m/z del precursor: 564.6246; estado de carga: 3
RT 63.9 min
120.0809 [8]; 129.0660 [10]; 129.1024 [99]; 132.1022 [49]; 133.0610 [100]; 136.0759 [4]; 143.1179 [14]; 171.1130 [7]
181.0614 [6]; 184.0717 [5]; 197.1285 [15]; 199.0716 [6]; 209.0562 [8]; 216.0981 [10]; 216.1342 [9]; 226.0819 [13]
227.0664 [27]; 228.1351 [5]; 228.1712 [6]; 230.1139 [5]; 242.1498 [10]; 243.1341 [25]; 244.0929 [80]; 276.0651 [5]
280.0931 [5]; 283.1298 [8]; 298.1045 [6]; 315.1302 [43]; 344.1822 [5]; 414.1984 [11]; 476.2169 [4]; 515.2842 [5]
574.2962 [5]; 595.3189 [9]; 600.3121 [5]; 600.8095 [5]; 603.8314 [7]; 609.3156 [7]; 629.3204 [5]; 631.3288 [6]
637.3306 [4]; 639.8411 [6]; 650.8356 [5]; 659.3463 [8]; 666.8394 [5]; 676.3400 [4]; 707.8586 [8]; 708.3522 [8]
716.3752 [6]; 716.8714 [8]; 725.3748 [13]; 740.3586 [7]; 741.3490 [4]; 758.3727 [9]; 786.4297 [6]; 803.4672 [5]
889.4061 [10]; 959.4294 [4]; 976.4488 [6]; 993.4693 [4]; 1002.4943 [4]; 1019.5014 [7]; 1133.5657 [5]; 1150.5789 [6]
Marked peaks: 132.10 (y1 +L), 803.47 (y7), 1150.58 (y10 +SEM), 639.84 (y11 2+ +K), 244.09 (b2 +DQ), 315.13 (b3 +A), 414.20 (b4 +V), 629.32 (b6 +KS), 758.37 (b7 +E), 889.41 (b8 +M), 976.45 (b9 +S), 609.32 (b11 2+ +KL), 242.15 (y2-H2O), 243.13 (y2-NH3), 344.18 (y3-NH3), 786.43 (y7-NH3), 1133.57 (y10-NH3), 631.33 (y11-NH3 2+), 716.38 (y13-NH3 2+), 226.08 (b2-H2O), 227.07 (b2-NH3), 298.10 (b3-NH3), 740.36 (b7-H2O), 741.35 (b7-NH3), 600.31 (b11-H2O 2+), 707.86 (b13-H2O 2+), 708.35 (b13-NH3 2+), 216.10 (a2), 143.12 (int(AV-CO)), 171.11 (int(AV)), 216.13 (int(KS)), 228.14 (int(LN)), 228.17 (int(VK)), 230.11 (int(TQ)), 476.22 (int(KSEM)), 600.81 (b11-H2O 2+ isotope), 716.87 (y13-NH3 2+ isotope)
Call: DQAVKSEMSKLNTQL (prob. 99%)
Mods: none | Molecular formula: C70H122N20O26S | Theoretical neutral mass: 1690.8560 Da | Precursor mass error: -2.4 ppm | Matched intensity: 55% | Precursor neutral mass: 1690.852 Da

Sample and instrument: Cleaved with Asp-N. The instrument was Orbitrap Exploris 480, and the fragmentation method was HCD.